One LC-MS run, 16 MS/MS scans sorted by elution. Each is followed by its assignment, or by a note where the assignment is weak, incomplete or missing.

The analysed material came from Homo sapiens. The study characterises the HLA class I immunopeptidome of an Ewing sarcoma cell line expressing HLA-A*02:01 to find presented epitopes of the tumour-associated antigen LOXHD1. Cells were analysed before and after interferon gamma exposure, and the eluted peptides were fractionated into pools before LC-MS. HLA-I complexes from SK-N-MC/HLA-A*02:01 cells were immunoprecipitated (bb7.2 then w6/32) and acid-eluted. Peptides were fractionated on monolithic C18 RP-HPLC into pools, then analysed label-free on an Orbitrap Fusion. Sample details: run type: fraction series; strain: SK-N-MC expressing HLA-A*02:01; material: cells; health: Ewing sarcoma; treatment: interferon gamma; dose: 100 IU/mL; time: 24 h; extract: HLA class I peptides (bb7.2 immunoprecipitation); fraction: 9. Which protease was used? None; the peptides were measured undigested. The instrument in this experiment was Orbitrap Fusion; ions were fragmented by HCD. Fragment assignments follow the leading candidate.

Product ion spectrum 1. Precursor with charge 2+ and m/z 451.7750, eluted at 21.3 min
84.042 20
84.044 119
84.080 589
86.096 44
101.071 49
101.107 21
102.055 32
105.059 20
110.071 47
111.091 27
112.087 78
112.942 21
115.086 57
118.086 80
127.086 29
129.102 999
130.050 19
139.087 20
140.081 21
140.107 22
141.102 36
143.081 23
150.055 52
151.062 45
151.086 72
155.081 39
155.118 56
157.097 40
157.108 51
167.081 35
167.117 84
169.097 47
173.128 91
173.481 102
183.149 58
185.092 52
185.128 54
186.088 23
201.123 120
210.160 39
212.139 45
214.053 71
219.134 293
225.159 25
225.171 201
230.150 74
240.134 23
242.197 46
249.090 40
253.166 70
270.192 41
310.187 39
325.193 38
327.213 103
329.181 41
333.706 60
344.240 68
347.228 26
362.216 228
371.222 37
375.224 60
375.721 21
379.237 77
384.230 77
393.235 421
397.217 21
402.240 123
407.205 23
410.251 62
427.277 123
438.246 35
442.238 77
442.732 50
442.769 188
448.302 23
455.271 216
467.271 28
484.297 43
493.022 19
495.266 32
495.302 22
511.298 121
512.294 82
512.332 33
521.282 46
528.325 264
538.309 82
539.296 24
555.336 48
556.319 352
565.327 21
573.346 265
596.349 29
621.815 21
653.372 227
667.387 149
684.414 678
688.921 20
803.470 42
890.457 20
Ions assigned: {"84.044": "imm(Q-NH3)", "84.080": "imm(K-NH3)", "86.096": "imm(L/I)", "101.071": "imm(Q)", "101.107": "imm(K)", "112.087": "imm(R-NH3)", "118.086": "y1", "201.123": "y2-H2O", "219.134": "y2", "242.197": "a2", "253.166": "b2-NH3", "270.192": "b2", "310.187": "b3-NH3", "327.213": "b3", "333.706": "b6-H2O 2+", "347.228": "y3", "384.230": "b7-H2O 2+", "393.235": "b7 2+", "427.277": "a4", "438.246": "b4-NH3", "442.769": "precursor-H2O 2+", "455.271": "b4", "528.325": "a5", "538.309": "b5-H2O", "539.296": "b5-NH3", "556.319": "b5", "667.387": "b6-NH3", "684.414": "b6"}
Best match: RIGQTKTV (95%)
Modifications: none; Source protein: SWI/SNF-related matrix-associated actin-dependent regulator of chromatin subfamily A member 5 (SMARCA5, O60264); Observed mass: 901.535 Da; Stretches of unproven order: R1-I2

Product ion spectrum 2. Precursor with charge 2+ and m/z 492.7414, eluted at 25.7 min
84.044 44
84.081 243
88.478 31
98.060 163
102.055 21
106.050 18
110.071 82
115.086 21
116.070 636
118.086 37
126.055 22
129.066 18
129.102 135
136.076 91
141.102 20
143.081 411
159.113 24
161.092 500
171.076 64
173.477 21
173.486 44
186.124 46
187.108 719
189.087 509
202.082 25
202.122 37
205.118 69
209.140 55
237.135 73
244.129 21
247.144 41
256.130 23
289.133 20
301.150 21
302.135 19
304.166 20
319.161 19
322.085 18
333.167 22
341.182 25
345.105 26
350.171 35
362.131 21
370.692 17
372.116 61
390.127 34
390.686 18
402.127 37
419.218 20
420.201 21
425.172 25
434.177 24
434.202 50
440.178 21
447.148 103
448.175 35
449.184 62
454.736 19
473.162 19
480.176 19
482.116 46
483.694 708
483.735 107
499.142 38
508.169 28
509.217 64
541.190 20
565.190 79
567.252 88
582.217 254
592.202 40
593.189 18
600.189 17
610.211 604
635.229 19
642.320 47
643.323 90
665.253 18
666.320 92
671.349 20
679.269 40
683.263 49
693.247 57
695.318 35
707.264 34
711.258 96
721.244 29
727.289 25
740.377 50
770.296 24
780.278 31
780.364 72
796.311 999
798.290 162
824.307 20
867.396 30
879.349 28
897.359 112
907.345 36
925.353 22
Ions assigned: {"84.044": "imm(E-H2O)", "102.055": "imm(E)", "110.071": "imm(H)", "118.086": "y1", "187.108": "y2-H2O", "205.118": "y2", "209.140": "a2", "237.135": "b2", "301.150": "y3-H2O", "302.135": "y3-NH3", "319.161": "y3", "333.167": "b3-H2O", "390.686": "b7 2+", "420.201": "b4-H2O", "434.202": "b8 2+", "483.735": "precursor-H2O 2+", "567.252": "b5", "666.320": "b6", "780.364": "b7", "867.396": "b8"}
Best match: HVNSEVNSV (70%)
Observed mass: 983.468 Da

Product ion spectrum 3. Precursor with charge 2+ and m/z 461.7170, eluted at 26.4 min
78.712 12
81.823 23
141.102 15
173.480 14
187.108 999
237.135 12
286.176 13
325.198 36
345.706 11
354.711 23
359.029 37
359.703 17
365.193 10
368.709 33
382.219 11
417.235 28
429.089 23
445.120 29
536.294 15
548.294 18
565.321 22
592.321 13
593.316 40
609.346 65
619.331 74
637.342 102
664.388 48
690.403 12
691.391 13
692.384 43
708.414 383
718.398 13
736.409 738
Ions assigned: none
Best match: unidentified
Observed mass: 921.419 Da

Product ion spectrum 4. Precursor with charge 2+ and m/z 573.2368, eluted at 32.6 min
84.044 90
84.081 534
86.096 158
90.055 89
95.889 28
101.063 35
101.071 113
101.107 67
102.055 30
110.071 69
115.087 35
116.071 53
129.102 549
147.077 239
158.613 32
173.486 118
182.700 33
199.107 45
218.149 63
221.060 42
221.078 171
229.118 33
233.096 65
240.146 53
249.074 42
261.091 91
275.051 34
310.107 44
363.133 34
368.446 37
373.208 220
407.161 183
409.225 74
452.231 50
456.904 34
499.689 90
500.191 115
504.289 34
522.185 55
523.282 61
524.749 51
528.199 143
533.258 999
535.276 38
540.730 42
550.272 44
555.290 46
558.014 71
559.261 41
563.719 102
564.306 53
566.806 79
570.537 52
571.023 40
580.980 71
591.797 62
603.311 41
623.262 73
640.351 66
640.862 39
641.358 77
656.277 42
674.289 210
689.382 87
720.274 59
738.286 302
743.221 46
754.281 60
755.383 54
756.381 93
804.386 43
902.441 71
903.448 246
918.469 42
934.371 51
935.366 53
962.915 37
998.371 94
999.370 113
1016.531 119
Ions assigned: none
Best match: no reliable match
Observed mass: 1144.459 Da

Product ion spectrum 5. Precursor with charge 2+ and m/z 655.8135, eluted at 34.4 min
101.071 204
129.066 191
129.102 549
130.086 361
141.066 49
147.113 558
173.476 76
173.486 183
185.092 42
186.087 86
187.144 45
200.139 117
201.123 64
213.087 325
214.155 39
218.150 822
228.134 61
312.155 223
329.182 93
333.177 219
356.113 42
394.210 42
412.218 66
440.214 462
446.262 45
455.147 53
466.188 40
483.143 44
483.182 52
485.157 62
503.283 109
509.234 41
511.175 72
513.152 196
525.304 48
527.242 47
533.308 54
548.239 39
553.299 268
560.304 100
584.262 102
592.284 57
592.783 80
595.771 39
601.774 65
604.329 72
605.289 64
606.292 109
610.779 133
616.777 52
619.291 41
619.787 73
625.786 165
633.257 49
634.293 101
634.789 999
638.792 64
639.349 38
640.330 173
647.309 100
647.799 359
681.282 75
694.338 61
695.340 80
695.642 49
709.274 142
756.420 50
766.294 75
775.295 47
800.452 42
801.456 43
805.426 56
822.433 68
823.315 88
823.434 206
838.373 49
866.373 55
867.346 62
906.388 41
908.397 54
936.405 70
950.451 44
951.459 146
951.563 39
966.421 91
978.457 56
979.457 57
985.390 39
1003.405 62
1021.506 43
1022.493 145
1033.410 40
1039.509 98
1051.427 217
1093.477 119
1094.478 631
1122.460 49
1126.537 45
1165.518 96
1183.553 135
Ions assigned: none
Best match: no confident match
Observed mass: 1309.612 Da

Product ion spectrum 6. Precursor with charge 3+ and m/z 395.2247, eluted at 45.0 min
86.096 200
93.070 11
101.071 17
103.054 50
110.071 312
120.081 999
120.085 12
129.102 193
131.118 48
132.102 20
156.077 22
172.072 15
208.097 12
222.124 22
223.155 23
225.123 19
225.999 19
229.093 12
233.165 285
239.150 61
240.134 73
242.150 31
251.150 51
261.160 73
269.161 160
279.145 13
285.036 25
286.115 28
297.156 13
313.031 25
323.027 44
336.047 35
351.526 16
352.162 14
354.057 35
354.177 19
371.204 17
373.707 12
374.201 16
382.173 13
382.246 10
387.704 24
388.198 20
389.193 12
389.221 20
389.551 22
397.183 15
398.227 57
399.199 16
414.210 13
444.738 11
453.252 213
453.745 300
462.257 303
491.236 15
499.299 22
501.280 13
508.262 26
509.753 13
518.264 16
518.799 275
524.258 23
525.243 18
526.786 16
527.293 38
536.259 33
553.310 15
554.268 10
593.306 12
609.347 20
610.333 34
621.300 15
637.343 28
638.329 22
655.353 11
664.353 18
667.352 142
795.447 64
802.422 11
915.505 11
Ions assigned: {"86.096": "imm(L/I)", "101.071": "imm(Q)", "110.071": "imm(H)", "120.081": "imm(F)", "156.077": "y1", "172.072": "int GN", "233.165": "a2", "240.134": "y4-NH3 2+", "242.150": "int IQ", "251.150": "y2-H2O", "261.160": "b2", "269.161": "y2", "297.156": "y5-NH3 2+", "371.204": "b3-H2O", "389.221": "b3", "389.551": "precursor-NH3 3+", "398.227": "y7 2+", "399.199": "int GNLN", "453.745": "y8-NH3 2+", "462.257": "y8 2+", "499.299": "b4-H2O", "518.799": "y9 2+", "593.306": "y5-NH3", "610.333": "y5", "667.352": "y6", "795.447": "y7", "915.505": "b8"}
Best match: FIQKGNLNIH (90%); alternatively FIQKGNNLIH (5%)
The peaks leave doubt about the order of one residue pair.
Modifications: none; Source protein: Zinc finger protein 649 (ZNF649, Q9BS31); Observed mass: 1182.652 Da; Stretches of unproven order: N6-N8

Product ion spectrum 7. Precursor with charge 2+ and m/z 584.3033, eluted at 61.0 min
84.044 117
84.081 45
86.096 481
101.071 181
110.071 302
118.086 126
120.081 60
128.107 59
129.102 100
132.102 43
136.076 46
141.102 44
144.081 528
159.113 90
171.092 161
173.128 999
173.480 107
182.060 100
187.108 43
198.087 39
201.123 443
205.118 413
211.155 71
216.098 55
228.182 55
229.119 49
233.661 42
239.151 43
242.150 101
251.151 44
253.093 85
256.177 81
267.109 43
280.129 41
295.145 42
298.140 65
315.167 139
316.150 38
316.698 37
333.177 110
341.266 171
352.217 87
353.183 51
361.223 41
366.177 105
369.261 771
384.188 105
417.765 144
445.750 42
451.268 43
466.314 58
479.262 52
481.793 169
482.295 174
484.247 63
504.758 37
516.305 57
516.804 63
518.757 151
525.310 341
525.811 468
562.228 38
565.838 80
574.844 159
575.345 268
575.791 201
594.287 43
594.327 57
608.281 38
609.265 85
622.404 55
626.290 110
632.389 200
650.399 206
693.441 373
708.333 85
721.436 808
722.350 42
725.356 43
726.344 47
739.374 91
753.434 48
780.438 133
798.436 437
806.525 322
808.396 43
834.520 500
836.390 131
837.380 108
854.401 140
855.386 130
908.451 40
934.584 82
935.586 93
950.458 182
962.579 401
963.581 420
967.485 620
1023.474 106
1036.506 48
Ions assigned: {"84.044": "imm(Q-NH3)", "86.096": "imm(L/I)", "101.071": "imm(Q)", "110.071": "imm(H)", "132.102": "y1", "173.128": "a2", "201.123": "b2", "242.150": "y2-H2O", "366.177": "int DIH", "479.262": "int LDIH", "484.247": "y8 2+", "518.757": "b9 2+", "575.791": "precursor-NH3 2+", "608.281": "y5-H2O", "609.265": "y5-NH3", "626.290": "y5", "722.350": "y6-NH3", "739.374": "y6", "836.390": "y7-H2O", "837.380": "y7-NH3", "854.401": "y7", "908.451": "b8", "950.458": "y8-NH3", "967.485": "y8", "1036.506": "b9"}
Best match: TVLDIHDNQL (95%)
Modifications: none; Source protein: Leucine-rich repeat-containing protein 40 (LRRC40, Q9H9A6); Observed mass: 1166.592 Da; Stretches of unproven order: T1-V2, H6-N8
Probable second peptide in the scan: RVLPPSALQSV [z=2] - y1 118.086, y2 205.118, b2 256.177, y3 333.177, b3 369.261, b4 466.314, b6 650.399, b7 721.436, y8 798.436, b8 834.520, b9 962.579

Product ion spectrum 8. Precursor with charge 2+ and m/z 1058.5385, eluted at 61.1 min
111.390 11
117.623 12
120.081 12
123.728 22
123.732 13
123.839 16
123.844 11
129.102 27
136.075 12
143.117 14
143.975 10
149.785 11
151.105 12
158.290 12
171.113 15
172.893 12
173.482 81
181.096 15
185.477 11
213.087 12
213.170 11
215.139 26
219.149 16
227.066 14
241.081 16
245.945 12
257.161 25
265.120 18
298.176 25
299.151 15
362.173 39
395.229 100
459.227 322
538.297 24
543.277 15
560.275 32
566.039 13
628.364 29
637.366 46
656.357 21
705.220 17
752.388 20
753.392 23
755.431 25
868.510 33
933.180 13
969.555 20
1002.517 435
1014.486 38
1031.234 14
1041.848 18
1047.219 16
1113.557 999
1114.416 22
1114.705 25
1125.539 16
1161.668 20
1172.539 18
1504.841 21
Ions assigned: none
Best match: unknown
Observed mass: 2115.062 Da

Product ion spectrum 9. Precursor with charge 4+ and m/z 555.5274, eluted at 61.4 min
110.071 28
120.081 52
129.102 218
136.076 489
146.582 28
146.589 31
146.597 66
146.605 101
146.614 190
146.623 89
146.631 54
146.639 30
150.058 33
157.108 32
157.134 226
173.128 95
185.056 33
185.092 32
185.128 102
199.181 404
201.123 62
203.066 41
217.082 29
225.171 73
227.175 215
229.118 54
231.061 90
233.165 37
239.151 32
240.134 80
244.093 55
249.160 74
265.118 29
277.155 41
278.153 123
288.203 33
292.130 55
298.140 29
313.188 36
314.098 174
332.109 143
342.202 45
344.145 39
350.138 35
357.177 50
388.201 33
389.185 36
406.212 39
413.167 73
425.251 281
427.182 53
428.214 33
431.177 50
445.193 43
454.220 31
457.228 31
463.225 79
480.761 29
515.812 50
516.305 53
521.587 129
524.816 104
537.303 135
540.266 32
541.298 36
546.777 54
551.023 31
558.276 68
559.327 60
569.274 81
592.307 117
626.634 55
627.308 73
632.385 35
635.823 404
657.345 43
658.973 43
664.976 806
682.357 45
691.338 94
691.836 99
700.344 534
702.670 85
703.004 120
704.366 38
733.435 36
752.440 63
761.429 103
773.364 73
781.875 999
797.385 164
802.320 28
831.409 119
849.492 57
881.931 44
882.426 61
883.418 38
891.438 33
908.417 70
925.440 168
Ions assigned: none
Best match: no peptide assigned
Observed mass: 2218.080 Da
Some peaks fit a peptide that may have been co-isolated: ALQDLYQKM [z=2] - y1 150.058, b2 185.128, y2 278.153, b3 313.188, y3 406.212, b4 428.214, b5 541.298, y4 569.274, y5 682.357, b6 704.366, y6 797.385, y7 925.440

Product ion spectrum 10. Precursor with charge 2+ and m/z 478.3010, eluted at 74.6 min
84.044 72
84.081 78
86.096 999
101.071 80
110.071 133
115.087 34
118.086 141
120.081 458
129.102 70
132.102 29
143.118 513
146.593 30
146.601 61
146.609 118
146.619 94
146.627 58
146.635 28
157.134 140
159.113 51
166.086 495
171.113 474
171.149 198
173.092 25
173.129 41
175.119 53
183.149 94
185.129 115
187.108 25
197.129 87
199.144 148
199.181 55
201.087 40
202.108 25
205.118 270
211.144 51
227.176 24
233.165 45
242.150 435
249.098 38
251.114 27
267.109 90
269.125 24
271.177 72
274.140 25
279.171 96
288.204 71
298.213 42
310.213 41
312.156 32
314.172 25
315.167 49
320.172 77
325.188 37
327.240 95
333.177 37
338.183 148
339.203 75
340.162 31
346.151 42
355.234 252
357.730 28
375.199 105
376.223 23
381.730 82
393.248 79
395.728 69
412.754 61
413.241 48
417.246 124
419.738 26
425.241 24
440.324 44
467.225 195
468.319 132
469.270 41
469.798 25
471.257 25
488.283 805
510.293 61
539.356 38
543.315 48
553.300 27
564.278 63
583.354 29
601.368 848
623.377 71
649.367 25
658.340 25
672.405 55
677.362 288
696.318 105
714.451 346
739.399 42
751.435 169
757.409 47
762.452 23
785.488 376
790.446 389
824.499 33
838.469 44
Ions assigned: {"84.044": "imm(E-H2O)", "86.096": "imm(L/I)", "132.102": "y1", "143.118": "a2", "157.134": "int LA-CO", "171.113": "b2", "173.092": "int AE-CO", "185.129": "int LA", "199.181": "int LI-CO", "201.087": "int AE", "227.176": "int LI", "242.150": "b3", "271.177": "y2-NH3", "288.204": "y2", "314.172": "int IAE", "327.240": "a4", "355.234": "b4", "357.730": "y6 2+", "393.248": "y7 2+", "412.754": "b8 2+", "417.246": "y3", "440.324": "a5", "468.319": "b5", "471.257": "y4-NH3", "488.283": "y4", "539.356": "b6", "583.354": "y5-H2O", "601.368": "y5", "714.451": "y6", "785.488": "y7", "824.499": "b8"}
Best match: GLALIAERL (95%)
Modifications: none; Source protein: Dual E2 ubiquitin-conjugating enzyme/E3 ubiquitin-protein ligase BIRC6 (BIRC6, Q9NR09); Observed mass: 954.587 Da; Stretches of unproven order: G1-L2
Probable second peptide in the scan: VVVDPIQSV [z=2] - y1 118.086, b2 199.144, y2 205.118, b3 298.213, y3 333.177, b4 413.241, b5 510.293, y5 543.315, b6 623.377, y6 658.340, b7 751.435, y7 757.409, b8 838.469

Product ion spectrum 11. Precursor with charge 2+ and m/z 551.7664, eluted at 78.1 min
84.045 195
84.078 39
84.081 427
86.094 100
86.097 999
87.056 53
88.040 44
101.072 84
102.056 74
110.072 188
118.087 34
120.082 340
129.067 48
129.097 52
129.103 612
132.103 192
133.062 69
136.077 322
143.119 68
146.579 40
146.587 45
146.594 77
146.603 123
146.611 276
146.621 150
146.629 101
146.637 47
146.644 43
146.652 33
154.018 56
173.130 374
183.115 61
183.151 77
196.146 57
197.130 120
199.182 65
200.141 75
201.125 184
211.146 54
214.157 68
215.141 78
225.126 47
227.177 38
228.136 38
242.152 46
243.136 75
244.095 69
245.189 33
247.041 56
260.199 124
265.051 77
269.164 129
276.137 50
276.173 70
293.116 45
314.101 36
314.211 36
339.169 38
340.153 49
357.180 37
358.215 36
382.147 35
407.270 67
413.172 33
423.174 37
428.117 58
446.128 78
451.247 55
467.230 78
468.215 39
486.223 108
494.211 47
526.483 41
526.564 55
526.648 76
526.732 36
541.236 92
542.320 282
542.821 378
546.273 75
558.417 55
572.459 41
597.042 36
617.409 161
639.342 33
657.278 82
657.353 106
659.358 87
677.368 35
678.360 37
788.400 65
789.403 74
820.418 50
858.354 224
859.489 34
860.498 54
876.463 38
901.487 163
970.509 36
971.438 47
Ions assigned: {"84.045": "imm(Q-NH3)", "86.097": "imm(L/I)", "87.056": "imm(N)", "101.072": "imm(Q)", "120.082": "imm(F)", "132.103": "y1", "136.077": "imm(Y)", "227.177": "y2-H2O", "245.189": "y2", "276.137": "b2", "382.147": "int M[+15.9949]AY", "423.174": "b3", "494.211": "b4", "657.278": "b5", "858.354": "b7", "971.438": "b8"}
Best match: FQM[+15.9949]AYSNLL (85%)
Modifications: oxidation on M3; Source protein: Signal recognition particle 14 kDa protein (SRP14, P37108); Observed mass: 1101.518 Da; Stretches of unproven order: F1-Q2, S6-N7

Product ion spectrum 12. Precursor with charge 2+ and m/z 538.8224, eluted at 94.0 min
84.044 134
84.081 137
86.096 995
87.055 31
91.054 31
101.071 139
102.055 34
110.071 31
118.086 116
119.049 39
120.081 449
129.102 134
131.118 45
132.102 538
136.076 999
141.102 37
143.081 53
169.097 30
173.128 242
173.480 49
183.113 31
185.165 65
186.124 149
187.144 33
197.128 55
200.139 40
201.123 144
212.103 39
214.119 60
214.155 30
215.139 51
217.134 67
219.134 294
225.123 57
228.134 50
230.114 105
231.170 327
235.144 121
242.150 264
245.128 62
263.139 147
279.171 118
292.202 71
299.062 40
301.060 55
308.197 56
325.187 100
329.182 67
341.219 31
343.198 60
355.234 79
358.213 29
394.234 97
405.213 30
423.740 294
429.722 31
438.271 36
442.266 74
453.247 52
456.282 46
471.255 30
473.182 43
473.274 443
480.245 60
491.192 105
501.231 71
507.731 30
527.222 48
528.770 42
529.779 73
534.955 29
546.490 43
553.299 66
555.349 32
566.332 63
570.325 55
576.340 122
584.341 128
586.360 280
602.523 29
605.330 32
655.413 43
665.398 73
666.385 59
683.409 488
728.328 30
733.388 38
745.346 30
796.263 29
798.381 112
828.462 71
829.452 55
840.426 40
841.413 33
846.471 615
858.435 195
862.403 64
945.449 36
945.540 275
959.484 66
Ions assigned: {"84.044": "imm(Q-NH3)", "86.096": "imm(L/I)", "101.071": "imm(Q)", "132.102": "y1", "136.076": "imm(Y)", "187.144": "a2", "197.128": "b2-H2O", "200.139": "int QV-CO", "214.155": "int LQ-CO", "215.139": "b2", "228.134": "int QV", "231.170": "y2", "235.144": "int YV-CO", "242.150": "int LQ", "263.139": "int YV", "341.219": "int LQV", "355.234": "int ILQ", "394.234": "y3", "438.271": "b4-H2O", "456.282": "b4", "555.349": "b5", "655.413": "a6", "665.398": "b6-H2O", "666.385": "b6-NH3", "683.409": "b6", "828.462": "b7-H2O", "829.452": "b7-NH3", "846.471": "b7", "945.540": "b8"}
Best match: TILQVQYVL (95%)
Modifications: none; Source protein: Caprin-2 (CAPRIN2, Q6IMN6); Observed mass: 1075.630 Da; Stretches of unproven order: T1-I2, L3-Q4

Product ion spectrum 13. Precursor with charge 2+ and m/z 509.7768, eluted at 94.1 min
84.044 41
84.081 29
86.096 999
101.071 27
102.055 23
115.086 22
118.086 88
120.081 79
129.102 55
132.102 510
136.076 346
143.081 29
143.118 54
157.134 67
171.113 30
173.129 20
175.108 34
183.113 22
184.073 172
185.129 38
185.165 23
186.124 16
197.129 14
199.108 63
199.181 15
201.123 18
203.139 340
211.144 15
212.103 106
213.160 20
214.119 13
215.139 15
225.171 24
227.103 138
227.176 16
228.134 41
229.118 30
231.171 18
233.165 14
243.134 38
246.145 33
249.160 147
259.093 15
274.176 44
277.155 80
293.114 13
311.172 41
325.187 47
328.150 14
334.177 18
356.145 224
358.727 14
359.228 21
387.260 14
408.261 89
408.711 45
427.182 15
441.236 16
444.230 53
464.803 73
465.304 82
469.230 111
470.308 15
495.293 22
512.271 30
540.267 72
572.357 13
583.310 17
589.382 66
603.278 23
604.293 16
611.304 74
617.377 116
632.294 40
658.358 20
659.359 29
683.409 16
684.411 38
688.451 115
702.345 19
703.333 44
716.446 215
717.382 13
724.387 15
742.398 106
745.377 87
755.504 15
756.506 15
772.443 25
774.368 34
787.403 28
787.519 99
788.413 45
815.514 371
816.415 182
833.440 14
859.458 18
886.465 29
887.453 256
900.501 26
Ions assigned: {"84.044": "imm(E-H2O)", "86.096": "imm(L/I)", "102.055": "imm(E)", "115.086": "int AA-CO", "132.102": "y1", "136.076": "imm(Y)", "143.081": "int AA", "185.129": "y2-H2O", "199.108": "int PE-CO", "203.139": "y2", "211.144": "int LP", "215.139": "int EL-CO", "227.103": "int PE", "243.134": "int EL", "249.160": "a2", "259.093": "int EE", "274.176": "y3", "277.155": "b2", "356.145": "int PEE", "387.260": "y4", "469.230": "int LPEE", "540.267": "int PEELA", "611.304": "int PEELAA", "632.294": "b5", "717.382": "a6", "724.387": "y7-H2O", "742.398": "y7", "745.377": "b6", "816.415": "b7", "859.458": "a8", "887.453": "b8"}
Best match: YLPEELAAL (85%)
Modifications: none; Source protein: Protein flightless-1 homolog (FLII, Q13045); Observed mass: 1017.539 Da; Stretches of unproven order: Y1-L2, P3-E5
Probable second peptide in the scan: RLLSFVVLA [z=2] - b4 470.308, b5 617.377, b6 716.446, b7 815.514

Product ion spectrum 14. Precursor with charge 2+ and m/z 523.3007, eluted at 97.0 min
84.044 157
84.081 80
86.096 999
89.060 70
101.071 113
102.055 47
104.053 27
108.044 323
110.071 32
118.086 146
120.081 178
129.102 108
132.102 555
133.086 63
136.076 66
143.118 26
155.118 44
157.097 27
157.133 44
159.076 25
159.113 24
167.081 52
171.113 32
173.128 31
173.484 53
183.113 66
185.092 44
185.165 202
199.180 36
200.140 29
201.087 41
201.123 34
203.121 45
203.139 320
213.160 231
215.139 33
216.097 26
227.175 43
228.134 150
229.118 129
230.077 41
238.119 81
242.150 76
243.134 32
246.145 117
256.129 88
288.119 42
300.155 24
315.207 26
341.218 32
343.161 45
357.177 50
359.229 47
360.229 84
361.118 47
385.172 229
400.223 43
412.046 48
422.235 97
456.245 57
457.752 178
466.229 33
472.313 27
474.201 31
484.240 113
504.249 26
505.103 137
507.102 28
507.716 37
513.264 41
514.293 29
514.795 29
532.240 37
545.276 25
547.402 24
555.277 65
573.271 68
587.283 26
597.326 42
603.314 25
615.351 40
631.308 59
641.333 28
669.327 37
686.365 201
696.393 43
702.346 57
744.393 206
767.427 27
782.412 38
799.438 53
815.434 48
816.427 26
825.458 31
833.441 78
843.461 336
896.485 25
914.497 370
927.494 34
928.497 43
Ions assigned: {"84.044": "imm(E-H2O)", "86.096": "imm(L/I)", "102.055": "imm(E)", "120.081": "imm(F)", "132.102": "y1", "143.118": "int VA-CO", "157.097": "int PS-CO", "159.076": "int SA", "167.081": "int PS-H2O", "171.113": "int VA", "185.092": "int PS", "185.165": "a2", "201.087": "int AE", "201.123": "int EV-CO", "203.139": "y2", "213.160": "b2", "229.118": "int EV", "238.119": "int PSA-H2O", "256.129": "int PSA", "288.119": "int SAE", "300.155": "int AEV", "360.229": "b3", "385.172": "int PSAE", "484.240": "int PSAEV", "514.293": "precursor-H2O 2+", "514.795": "precursor-H2O 2+ isotope", "555.277": "int PSAEVA", "615.351": "b6", "686.365": "y7", "744.393": "b7", "815.434": "y8-H2O", "825.458": "b8-H2O", "833.441": "y8", "843.461": "b8", "896.485": "b9-H2O", "914.497": "b9"}
Best match: VLFPSAEVAL (90%)
Modifications: none; Source protein: Bridge-like lipid transfer protein family member 3A (BLTP3A, Q6BDS2); Observed mass: 1044.587 Da; Stretches of unproven order: V1-L2, P4-A6

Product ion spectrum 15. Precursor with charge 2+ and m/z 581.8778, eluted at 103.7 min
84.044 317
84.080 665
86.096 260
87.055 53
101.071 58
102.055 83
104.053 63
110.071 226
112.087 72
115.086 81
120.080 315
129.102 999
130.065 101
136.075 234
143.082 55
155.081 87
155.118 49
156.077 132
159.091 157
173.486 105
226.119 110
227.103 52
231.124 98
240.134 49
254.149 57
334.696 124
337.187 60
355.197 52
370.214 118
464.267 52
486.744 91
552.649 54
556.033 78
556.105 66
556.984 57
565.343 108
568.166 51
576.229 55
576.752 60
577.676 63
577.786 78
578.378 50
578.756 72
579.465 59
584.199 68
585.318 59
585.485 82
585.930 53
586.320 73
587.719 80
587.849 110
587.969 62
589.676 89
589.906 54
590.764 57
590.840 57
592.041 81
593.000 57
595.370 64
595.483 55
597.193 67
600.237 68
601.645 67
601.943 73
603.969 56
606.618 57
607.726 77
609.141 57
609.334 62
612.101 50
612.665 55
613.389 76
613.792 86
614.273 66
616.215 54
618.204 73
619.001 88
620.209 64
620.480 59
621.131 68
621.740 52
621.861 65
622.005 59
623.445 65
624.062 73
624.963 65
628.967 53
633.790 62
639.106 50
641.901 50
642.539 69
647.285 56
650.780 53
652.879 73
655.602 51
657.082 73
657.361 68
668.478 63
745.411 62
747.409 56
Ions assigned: none
Best match: no confident match
Observed mass: 1161.741 Da

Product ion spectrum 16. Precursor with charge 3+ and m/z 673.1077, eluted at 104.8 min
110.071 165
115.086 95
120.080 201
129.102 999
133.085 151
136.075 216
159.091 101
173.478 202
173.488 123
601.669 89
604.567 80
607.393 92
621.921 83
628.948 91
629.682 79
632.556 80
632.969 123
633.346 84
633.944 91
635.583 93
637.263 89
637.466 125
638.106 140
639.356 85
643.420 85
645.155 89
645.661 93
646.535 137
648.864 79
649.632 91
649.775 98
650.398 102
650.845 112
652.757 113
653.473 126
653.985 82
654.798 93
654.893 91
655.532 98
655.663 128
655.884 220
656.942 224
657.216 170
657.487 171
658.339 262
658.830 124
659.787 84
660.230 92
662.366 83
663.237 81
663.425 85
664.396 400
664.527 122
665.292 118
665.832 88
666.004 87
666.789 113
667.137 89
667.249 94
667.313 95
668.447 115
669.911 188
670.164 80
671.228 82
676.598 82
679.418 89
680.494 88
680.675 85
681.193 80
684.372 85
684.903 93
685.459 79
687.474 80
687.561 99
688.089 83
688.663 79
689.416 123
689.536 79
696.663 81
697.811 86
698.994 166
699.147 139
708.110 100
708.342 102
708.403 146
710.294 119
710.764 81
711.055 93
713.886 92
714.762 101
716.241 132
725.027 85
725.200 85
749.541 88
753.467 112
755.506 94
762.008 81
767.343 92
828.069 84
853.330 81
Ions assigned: none
Best match: none found
Observed mass: 2016.301 Da